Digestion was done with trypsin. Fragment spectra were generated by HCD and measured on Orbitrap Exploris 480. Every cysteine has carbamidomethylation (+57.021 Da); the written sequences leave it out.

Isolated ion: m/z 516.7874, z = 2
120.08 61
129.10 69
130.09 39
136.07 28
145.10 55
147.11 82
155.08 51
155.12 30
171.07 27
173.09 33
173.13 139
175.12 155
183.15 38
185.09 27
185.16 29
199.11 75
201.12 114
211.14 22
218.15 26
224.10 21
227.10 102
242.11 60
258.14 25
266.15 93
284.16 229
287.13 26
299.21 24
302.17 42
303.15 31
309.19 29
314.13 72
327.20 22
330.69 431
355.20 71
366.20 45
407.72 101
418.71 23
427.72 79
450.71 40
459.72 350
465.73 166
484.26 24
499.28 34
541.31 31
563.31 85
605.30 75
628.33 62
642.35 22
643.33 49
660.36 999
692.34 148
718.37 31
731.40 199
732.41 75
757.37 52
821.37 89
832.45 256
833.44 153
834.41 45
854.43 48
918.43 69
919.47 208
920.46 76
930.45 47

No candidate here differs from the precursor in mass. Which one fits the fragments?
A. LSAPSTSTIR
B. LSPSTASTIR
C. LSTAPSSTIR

C, LSTAPSSTIR. The number of matched b and y ions is 4 for A, 4 for B and 10 for C.

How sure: 99%
Peak assignments: y1 175.12 | y5 563.31 | y6 660.36 | y6(2+) 330.69 | y7 731.40 | y7(2+) 366.20 | y8 832.45 | y9 919.47 | b2 201.12 | b3 302.17 | y6-H2O 642.35 | y6-NH3 643.33 | y8-H2O(2+) 407.72 | b3-H2O 284.16 | b4-H2O 355.20 | a2 173.13 | internal TA-CO 145.10 | internal TA-H2O 155.08 | internal TA 173.09 | internal PS 185.09